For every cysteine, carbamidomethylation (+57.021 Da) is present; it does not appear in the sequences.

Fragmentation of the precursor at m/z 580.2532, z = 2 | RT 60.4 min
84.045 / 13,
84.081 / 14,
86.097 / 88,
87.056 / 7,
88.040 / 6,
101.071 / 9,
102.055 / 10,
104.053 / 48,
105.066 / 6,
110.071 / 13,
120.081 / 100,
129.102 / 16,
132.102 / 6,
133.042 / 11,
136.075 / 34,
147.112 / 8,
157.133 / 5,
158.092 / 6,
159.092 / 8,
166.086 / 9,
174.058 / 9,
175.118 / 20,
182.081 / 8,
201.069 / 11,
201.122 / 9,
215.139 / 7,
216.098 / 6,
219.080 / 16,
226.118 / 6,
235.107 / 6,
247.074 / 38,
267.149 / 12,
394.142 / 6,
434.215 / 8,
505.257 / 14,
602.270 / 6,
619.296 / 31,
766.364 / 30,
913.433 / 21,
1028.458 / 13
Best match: MDFFNAQMR
Reliability: 0.99
Mods: none
Calculated monoisotopic mass: 1158.4950 Da
Precursor mass error: -2.7 ppm
Explained intensity: 57%
Backbone bonds with an ion: 7 of 8
Residues the ladder does not order: Q7-M8
Fragment matches:
| m/z | ion |
|---|---|
| 84.05 | imm Q-NH3 |
| 87.06 | imm N |
| 88.04 | imm D |
| 101.07 | imm Q |
| 104.05 | imm M |
| 120.08 | imm F |
| 158.09 | y1-NH3 |
| 175.12 | y1 |
| 219.08 | a2 |
| 247.07 | b2 |
| 394.14 | b3 |
| 434.22 | y3 |
| 505.26 | y4 |
| 602.27 | y5-NH3 |
| 619.30 | y5 |
| 766.36 | y6 |
| 913.43 | y7 |
| 1028.46 | y8 |

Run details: The sample material stems from Homo sapiens. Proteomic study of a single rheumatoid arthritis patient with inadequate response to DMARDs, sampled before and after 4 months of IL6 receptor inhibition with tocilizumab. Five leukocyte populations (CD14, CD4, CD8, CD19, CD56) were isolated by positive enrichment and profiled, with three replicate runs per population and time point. The sample: clinical group: rheumatoid arthritis; material: CD14+ monocytes; treatment: tocilizumab; time: 4 months; method: LC-MS/MS Q Exactive. Fragmentation: HCD.